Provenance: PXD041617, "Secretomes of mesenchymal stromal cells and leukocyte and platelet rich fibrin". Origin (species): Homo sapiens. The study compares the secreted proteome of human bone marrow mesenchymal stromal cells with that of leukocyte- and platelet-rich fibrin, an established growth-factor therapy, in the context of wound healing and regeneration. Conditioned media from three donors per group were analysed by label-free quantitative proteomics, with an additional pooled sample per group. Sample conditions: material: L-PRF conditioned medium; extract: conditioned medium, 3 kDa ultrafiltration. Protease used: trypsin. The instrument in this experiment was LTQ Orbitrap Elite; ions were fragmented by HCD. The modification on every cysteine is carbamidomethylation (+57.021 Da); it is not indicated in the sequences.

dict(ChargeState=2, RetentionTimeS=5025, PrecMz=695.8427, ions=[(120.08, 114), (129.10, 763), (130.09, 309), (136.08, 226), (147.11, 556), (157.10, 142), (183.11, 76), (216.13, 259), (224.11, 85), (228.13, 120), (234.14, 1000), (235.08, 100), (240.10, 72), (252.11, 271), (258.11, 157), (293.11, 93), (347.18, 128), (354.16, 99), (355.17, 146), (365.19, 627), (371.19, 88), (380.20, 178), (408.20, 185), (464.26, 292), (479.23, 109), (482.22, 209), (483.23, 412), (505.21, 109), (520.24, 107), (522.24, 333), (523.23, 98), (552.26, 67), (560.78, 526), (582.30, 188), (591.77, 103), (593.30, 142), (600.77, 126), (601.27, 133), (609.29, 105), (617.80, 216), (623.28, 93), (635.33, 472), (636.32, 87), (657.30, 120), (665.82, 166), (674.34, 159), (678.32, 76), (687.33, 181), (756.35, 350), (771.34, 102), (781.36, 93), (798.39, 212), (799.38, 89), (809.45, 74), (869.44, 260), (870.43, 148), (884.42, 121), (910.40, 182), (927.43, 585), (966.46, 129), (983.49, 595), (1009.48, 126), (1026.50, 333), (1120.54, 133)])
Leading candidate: [Carbamyl]-LNHNLYEVMSK
Estimated probability: 90%
Alternative assignments: -
Matched intensity: 76% | Bond coverage: 10 of 10 | From protein: Bridging integrator 2 (BIN2, Q9UBW5) | Protein's organism: Homo sapiens
Fragment ions: 234.14 (y2), 129.10 (a1), 365.19 (y3), 983.49 (y8), 927.43 (b7), 147.11 (y1), 560.78 (y9++), 635.33 (b5), 756.35 (y6), 1026.50 (b8), 522.24 (b4), 130.09 (y1-NH3), 464.26 (y4), 252.11 (NH internal), 869.44 (y7), 216.13 (y2-H2O), 136.08 (imm Y), 617.80 (y10++), 798.39 (b6), 408.20 (b3), 910.40 (b7-NH3), 687.33 (precursor-NH3++), 380.20 (a3), 157.10 (b1), 593.30 (y5), 1120.54 (y9), 966.46 (y8-NH3), 347.18 (y3-H2O), 1009.48 (b8-NH3), 228.13 (NL internal), 479.23 (NHNL internal), 505.21 (b4-NH3), 520.24 (NLYE internal), 609.29 (y10-NH3++), 293.11 (YE internal), 781.36 (b6-NH3), 224.11 (NH-CO internal), 552.26 (y9-NH3++)